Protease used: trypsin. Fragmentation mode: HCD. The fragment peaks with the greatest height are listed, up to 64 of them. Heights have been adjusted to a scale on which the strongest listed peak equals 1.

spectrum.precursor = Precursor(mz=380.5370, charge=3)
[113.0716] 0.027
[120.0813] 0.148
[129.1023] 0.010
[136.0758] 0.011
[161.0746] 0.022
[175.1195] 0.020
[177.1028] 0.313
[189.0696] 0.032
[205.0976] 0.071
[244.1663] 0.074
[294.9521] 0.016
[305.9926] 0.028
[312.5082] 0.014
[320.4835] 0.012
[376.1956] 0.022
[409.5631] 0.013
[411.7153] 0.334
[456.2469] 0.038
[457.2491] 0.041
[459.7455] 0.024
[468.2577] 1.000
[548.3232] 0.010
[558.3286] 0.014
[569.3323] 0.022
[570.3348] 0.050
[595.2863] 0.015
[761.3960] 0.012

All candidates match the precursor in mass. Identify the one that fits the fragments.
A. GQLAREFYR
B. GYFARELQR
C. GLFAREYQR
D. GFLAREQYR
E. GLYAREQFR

D

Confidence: almost certain
Identified fragments: 120.0813 (F immonium), 136.0758 (Y immonium), 175.1195 (y1), 177.1028 (a2), 205.0976 (b2), 312.5082 (y7+++), 376.1956 (y5++), 411.7153 (y6++), 459.7455 (y7-NH3++), 468.2577 (y7++), 595.2863 (y4)